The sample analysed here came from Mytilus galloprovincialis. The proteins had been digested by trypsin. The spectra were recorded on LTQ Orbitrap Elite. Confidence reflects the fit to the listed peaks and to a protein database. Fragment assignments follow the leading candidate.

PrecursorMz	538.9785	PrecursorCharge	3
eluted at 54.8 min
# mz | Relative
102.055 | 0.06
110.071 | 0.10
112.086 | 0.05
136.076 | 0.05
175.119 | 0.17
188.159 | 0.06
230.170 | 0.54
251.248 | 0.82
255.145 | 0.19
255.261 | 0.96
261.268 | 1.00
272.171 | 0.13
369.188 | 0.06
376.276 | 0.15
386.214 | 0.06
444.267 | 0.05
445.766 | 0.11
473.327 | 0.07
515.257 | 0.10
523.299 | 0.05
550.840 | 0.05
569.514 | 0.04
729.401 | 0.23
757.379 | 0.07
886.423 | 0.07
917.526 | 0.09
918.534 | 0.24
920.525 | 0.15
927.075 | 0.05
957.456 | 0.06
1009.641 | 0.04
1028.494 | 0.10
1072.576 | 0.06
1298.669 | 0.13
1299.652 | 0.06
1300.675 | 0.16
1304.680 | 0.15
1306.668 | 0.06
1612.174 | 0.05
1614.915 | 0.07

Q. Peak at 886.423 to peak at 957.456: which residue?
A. The separation is 71.033, consistent with alanine (A) at residue mass 71.037.

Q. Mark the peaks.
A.
175.119	y1
272.171	y2
386.214	y3
515.257	y4
757.379	y6
886.423	y7
957.456	y8
1028.494	y9
550.840	b6++
255.145	y2-NH3
369.188	y3-NH3
1614.915	p
102.055	E immonium
112.086	R-NH3 immonium
230.170	intact tag

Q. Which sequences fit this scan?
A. [TMT6plex]-K[TMT6plex]AAELEENPR - 0.99